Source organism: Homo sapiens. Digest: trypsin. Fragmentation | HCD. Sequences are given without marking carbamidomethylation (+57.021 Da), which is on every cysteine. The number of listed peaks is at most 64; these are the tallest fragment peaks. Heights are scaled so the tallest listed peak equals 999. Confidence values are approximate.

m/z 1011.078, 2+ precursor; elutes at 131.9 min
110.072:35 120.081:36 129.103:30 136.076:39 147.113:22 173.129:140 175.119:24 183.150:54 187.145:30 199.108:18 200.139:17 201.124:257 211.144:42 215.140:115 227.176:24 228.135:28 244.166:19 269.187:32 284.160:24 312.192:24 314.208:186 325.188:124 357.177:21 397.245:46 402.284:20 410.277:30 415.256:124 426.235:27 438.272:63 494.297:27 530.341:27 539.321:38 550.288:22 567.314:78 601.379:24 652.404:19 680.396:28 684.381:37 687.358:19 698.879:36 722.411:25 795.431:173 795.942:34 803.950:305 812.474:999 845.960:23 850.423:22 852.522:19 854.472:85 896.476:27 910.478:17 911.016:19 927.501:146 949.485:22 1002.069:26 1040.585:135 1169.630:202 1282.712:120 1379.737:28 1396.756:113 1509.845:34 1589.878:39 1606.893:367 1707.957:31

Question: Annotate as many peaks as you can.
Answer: 129.103 y1-H2O | 147.113 y1 | 173.129 a2 | 183.150 PL-CO internal | 187.145 LT-CO internal | 199.108 TP internal | 200.139 LN-CO internal | 201.124 b2 | 211.144 PL internal | 215.140 LT internal | 227.176 LL internal | 228.135 LN internal | 312.192 LTP internal | 314.208 b3 | 325.188 PLN internal | 357.177 NLE internal | 397.245 b4-H2O | 402.284 y3 | 415.256 b4 | 426.235 TPLN internal | 438.272 PLNL internal | 494.297 b5-H2O | 530.341 y4 | 567.314 PLNLE internal | 601.379 y5 | 680.396 PLNLEI internal | 698.879 y12(2+) | 722.411 b7-NH3 | 795.431 y14-NH3(2+) | 803.950 y14(2+) | 812.474 y7 | 845.960 y15-NH3(2+) | 852.522 b8 | 854.472 y15(2+) | 910.478 y8-NH3 | 911.016 y16(2+) | 927.501 y8 | 1002.069 precursor-H2O(2+) | 1040.585 y9 | 1169.630 y10 | 1282.712 y11 | 1379.737 y12-NH3 | 1396.756 y12 | 1509.845 y13 | 1589.878 y14-NH3 | 1606.893 y14

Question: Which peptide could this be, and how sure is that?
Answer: SLLTPLNLEIDPNAQRVK
Reliability: near certain

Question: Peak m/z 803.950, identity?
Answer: The peak at m/z 803.950 belongs to y14(2+), i.e. the last 14 residues (PLNLEIDPNAQRVK), charge 2+.

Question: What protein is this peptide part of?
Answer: Keratin, type II cuticular Hb4 (KRT84, Q9NSB2), residues 145 to 162.

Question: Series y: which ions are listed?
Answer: y1, y3, y4, y5, y7, y8, y9, y10, y11, y12, y13, y14, y15 and y16.